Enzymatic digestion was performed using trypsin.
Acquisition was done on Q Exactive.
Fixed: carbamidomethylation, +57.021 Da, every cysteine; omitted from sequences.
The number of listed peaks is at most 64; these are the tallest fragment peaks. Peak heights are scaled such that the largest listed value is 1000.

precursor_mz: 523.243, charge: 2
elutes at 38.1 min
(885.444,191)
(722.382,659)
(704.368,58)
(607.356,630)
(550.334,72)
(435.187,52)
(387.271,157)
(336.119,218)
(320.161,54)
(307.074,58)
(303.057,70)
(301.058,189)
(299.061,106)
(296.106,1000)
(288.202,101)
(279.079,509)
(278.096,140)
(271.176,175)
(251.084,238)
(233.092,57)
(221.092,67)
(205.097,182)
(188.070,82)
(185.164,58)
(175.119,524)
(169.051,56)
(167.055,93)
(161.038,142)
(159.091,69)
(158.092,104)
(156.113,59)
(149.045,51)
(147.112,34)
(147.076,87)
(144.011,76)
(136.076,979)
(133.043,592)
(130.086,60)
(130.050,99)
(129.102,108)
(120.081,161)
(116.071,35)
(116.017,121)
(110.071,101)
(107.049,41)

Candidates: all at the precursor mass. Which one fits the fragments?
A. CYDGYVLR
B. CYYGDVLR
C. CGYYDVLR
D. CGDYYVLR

The answer is A, CYDGYVLR.

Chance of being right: 0.99
What each peak is: 133.043 = a(1), 136.076 = immonium Y, 158.092 = y(1)-17, 175.119 = y(1), 221.092 = internal-GY, 271.176 = y(2)-17, 288.202 = y(2), 296.106 = a(2), 320.161 = internal-GYV, 336.119 = internal-YDG, 387.271 = y(3), 435.187 = internal-DGYV, 550.334 = y(4), 607.356 = y(5), 704.368 = y(6)-18, 722.382 = y(6), 885.444 = y(7)